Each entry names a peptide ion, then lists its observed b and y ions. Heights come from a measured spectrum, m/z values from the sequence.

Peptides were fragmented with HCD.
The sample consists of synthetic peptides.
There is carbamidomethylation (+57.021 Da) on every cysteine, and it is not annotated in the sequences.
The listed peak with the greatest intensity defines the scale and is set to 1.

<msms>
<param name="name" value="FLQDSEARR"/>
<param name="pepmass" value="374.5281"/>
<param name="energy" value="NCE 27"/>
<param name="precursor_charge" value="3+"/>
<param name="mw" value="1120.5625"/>
<peaks>
<peak mz="175.119" intensity="0.08" ion="y1"/>
<peak mz="201.632" intensity="0.07" ion="y3++"/>
<peak mz="261.160" intensity="0.04" ion="b2"/>
<peak mz="309.670" intensity="0.34" ion="y5++"/>
<peak mz="367.183" intensity="0.14" ion="y6++"/>
<peak mz="402.257" intensity="0.02" ion="y3"/>
<peak mz="431.212" intensity="1.00" ion="y7++"/>
<peak mz="487.754" intensity="0.64" ion="y8++"/>
<peak mz="618.332" intensity="0.02" ion="y5"/>
<peak mz="733.359" intensity="0.01" ion="y6"/>
</peaks>
</msms>